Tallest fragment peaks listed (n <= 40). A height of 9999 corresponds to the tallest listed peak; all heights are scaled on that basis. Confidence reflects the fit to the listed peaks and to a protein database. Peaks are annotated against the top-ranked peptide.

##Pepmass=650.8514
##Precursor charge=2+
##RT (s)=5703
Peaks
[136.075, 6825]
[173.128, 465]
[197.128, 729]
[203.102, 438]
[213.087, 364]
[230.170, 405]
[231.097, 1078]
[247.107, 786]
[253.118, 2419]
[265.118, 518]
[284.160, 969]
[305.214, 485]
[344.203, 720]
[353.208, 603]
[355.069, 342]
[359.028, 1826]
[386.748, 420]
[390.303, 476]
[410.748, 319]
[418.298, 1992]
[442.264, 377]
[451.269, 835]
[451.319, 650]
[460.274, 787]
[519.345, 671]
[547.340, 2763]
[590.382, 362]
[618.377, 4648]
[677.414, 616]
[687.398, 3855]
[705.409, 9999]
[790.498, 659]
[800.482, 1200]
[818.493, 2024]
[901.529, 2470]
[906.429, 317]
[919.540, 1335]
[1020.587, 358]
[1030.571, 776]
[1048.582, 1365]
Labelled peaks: 253.118: y(2) +YA, 418.298: b(1) +(tmtpro)-L, 547.340: b(2) +E, 618.377: b(3) +A, 705.409: b(4) +S, 818.493: b(5) +I, 919.540: b(6) +T, 1048.582: b(7) +E, 687.398: b(4)-18, 800.482: b(5)-18, 901.529: b(6)-18, 1030.571: b(7)-18, 390.303: a(1), 519.345: a(2), 590.382: a(3), 677.414: a(4), 790.498: a(5), 1020.587: a(7), 203.102: internal TE-28, 213.087: internal TE-18, 231.097: internal TE, 136.075: Y immonium, 305.214: cleaved tag
Ranked matches:
1) (tmtpro)-LEASITEYA | 0.99
Calculated mass: 1299.6883 Da
Explained intensity: 81%
Cleavages seen: 7 of 8
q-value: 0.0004
From protein: Thioredoxin (Txn, P10639)
Neutral mass: 1299.688 Da
Order not shown by the fragments: Y8-A9

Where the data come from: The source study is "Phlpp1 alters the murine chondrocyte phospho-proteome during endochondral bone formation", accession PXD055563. The origin of the sample is Mus musculus. Experimental condition: material: chondrocytes; extract: phosphopeptide enriched (Fe-NTA); fraction: 07. Enzyme used for proteolysis: trypsin. Mass spectrometer used: Orbitrap Fusion Lumos.